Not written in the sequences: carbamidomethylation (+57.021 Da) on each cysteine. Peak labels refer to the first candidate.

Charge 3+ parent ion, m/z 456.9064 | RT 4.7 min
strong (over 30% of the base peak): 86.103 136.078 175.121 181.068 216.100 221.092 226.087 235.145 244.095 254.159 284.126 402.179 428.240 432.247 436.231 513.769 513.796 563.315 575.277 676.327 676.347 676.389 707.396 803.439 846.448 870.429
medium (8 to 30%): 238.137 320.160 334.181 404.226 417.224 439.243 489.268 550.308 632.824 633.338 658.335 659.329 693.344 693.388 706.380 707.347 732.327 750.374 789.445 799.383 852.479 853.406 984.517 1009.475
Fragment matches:
- y1 +R, 175.121
- y5, 693.388
- y7(2+) +GI, 432.247
- y8(2+) +Y, 513.769
- y9(2+) +V, 563.315
- b2 +NE, 244.095
- b6, 676.327
- y3-NH3, 428.240
- y5-NH3, 676.347
- y6-NH3, 789.445
- y7-NH3, 846.448
- b2-H2O, 226.087
- b6-H2O, 658.335
- b6-NH3, 659.329
- a2, 216.100
- YG internal, 221.092
- VYG internal, 320.160
- YGI internal, 334.181
- immonium Y, 136.078
First choice: NEVYGITFNRR, 0.99
Modifications: none
Elemental formula: C60H93N19O18
Calculated mass: 1367.6946 Da
Error: +2.0 ppm
Share of listed intensity explained: 52%
Backbone bonds with an ion: 5 of 10
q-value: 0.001

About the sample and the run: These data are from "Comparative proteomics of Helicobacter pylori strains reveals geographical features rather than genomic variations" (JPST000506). The sample: organism: Helicobacter pylori. Enzyme: trypsin.